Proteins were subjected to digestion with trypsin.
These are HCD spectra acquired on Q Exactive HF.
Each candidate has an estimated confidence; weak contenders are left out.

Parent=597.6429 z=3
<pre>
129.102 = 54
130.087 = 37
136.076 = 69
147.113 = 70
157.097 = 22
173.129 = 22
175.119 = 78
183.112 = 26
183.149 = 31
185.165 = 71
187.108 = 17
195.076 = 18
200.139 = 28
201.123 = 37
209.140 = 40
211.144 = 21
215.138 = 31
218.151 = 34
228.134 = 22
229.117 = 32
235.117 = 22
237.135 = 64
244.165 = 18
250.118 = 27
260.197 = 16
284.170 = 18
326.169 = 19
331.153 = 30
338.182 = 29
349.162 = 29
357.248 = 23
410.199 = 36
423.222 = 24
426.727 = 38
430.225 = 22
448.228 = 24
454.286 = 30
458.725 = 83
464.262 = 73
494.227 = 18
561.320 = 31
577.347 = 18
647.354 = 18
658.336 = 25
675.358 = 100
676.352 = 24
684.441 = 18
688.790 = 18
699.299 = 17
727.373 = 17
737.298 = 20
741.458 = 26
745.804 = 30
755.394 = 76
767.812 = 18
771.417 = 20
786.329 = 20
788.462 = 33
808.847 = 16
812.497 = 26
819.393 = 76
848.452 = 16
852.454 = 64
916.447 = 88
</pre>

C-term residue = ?
The residue is lysine (K).

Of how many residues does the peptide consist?
Length: 16 residues.

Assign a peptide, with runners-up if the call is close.
NPHVLNISPPLDM(+15.99)EAK
Match confidence: 99%

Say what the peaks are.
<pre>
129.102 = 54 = y1-H2O
130.087 = 37 = y1-NH3
136.076 = 69 = ?
147.113 = 70 = y1
157.097 = 22 = ?
173.129 = 22 = ?
175.119 = 78 = ?
183.112 = 26 = ?
183.149 = 31 = ?
185.165 = 71 = ?
187.108 = 17 = ?
195.076 = 18 = b2-NH3
200.139 = 28 = y2-H2O
201.123 = 37 = y2-NH3
209.140 = 40 = ?
211.144 = 21 = ?
215.138 = 31 = ?
218.151 = 34 = y2
228.134 = 22 = ?
229.117 = 32 = ?
235.117 = 22 = ?
237.135 = 64 = ?
244.165 = 18 = ?
250.118 = 27 = ?
260.197 = 16 = ?
284.170 = 18 = ?
326.169 = 19 = PLD internal
331.153 = 30 = b3-H2O
338.182 = 29 = b6++
349.162 = 29 = b3
357.248 = 23 = ?
410.199 = 36 = y7++
423.222 = 24 = PPLD internal
426.727 = 38 = y8-CH4SO++
430.225 = 22 = b4-H2O
448.228 = 24 = b4
454.286 = 30 = ?
458.725 = 83 = y8++
464.262 = 73 = HVLN internal
494.227 = 18 = y4
561.320 = 31 = b5
577.347 = 18 = ?
647.354 = 18 = ?
658.336 = 25 = b6-NH3
675.358 = 100 = b6
676.352 = 24 = ?
684.441 = 18 = ?
688.790 = 18 = ?
699.299 = 17 = PPLDM(+15.99)E internal
727.373 = 17 = ?
737.298 = 20 = ?
741.458 = 26 = ?
745.804 = 30 = ?
755.394 = 76 = y7-CH4SO
767.812 = 18 = ?
771.417 = 20 = b7-NH3
786.329 = 20 = ?
788.462 = 33 = ?
808.847 = 16 = ?
812.497 = 26 = ?
819.393 = 76 = y7
848.452 = 16 = ?
852.454 = 64 = ?
916.447 = 88 = y8
</pre>

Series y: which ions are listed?
y1, y2, y4, y7 and y8.